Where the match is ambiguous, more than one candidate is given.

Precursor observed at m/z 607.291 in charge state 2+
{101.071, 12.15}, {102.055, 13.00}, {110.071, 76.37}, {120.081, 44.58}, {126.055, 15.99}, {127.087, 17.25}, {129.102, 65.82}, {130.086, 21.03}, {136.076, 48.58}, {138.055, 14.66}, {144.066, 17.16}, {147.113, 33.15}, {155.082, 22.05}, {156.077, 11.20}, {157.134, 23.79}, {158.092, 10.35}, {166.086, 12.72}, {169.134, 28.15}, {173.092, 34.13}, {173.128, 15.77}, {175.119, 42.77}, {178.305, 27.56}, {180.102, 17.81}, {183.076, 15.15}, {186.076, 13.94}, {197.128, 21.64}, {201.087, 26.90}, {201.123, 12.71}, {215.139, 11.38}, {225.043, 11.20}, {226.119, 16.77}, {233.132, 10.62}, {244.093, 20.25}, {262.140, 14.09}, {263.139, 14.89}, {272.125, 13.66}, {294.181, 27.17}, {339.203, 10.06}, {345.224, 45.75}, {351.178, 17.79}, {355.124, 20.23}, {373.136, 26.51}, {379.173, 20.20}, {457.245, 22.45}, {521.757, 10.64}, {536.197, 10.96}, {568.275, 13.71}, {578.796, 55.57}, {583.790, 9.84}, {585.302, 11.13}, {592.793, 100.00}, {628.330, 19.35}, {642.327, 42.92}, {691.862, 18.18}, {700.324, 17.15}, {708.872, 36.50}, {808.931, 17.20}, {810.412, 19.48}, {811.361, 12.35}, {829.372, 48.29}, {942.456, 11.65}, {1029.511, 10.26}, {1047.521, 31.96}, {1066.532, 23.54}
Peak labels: 101.071 [immonium Q], 102.055 [a1], 120.081 [immonium F], 129.102 [y1-H2O], 130.086 [y1-NH3], 136.076 [immonium Y], 147.113 [y1], 173.092 [a2], 183.076 [b2-H2O], 201.087 [b2], 272.125 [b3], 294.181 [y2], 355.124 [int. EDQ-H2O], 373.136 [int. EDQ], 457.245 [y3], 536.197 [int. EDQY], 568.275 [y4-NH3], 585.302 [y4], 700.324 [y5], 811.361 [y6-H2O], 829.372 [y6], 942.456 [y7]
Matches:
- EAAIEDQYFK [0.99]
Molecular formula: C55H80N12O19
Theoretical neutral mass: 1212.5663 Da
Backbone bonds with an ion: 8 of 9
Taxon: Scylla paramamosain
Order not fixed by the main ion series: E1-A2

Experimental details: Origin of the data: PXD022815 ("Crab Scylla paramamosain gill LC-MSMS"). Organism: Scylla paramamosain. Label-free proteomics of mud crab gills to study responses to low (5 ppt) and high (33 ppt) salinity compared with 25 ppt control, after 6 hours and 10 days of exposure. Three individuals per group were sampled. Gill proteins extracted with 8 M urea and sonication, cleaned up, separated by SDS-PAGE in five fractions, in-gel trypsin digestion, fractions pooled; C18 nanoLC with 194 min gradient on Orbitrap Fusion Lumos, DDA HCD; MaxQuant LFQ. Peptides were generated by digestion with trypsin. For these measurements the instrument was Orbitrap Fusion Lumos and fragmentation was done by HCD.